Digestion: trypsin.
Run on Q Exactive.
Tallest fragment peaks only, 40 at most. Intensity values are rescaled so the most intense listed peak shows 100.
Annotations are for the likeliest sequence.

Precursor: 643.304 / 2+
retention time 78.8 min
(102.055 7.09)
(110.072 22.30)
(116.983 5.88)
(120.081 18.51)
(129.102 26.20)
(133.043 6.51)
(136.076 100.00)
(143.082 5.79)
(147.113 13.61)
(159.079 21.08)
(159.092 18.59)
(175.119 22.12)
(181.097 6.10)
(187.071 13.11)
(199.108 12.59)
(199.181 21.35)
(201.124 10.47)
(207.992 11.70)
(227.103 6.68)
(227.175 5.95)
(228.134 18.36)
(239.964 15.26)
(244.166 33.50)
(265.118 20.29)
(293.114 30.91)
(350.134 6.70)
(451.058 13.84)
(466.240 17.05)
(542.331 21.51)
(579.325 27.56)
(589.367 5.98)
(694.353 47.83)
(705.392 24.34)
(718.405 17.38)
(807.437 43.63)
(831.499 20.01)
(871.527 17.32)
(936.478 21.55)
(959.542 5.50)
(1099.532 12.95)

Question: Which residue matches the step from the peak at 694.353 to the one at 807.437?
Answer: Here the gap is 113.084, a match for leucine or isoleucine (L/I) with its residue mass of 113.084.

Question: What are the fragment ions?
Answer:
175.119 → y1 +R
466.240 → y4 +AGY
579.325 → y5 +I
694.353 → y6 +D
807.437 → y7 +I
936.478 → y8 +E
1099.532 → y9 +Y
187.071 → b2 +GE
350.134 → b3 +Y
159.079 → a2
265.118 → internal EY-CO
293.114 → internal EY
102.055 → immonium E
136.076 → immonium Y

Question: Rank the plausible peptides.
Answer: GEYEIDIAGYR, 0.99